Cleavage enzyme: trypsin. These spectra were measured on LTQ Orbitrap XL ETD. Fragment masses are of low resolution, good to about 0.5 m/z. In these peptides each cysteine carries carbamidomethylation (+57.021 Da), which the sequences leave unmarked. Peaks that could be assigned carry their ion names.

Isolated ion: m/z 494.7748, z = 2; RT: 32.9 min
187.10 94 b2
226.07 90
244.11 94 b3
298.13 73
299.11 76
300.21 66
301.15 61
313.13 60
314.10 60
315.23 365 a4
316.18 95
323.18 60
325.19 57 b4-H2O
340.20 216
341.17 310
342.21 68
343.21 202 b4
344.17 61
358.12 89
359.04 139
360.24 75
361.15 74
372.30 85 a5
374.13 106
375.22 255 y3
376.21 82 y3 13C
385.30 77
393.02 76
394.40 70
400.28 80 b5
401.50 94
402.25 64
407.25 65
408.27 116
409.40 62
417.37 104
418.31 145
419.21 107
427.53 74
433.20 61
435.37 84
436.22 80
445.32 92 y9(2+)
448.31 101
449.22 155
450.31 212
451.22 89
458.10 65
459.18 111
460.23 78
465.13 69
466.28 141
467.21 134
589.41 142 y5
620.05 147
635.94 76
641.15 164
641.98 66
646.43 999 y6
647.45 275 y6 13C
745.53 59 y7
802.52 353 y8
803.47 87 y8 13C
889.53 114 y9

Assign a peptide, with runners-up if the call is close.
VSGVGVDSIR
Reliability: near certain, 99%
Alternatives: n/a

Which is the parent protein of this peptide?
Mitochondrial RNA binding complex 1 subunit (TCDM_03925, V5BHU4), residues 528 to 537.

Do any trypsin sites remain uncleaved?
There are none.

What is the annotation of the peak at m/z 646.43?
m/z: 646.43 | Ion: y6 | Description: the last 6 residues (GVDSIR), charge 1+

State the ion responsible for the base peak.
At m/z 646.43: y6, corresponding to the last 6 residues (GVDSIR), charge 1+.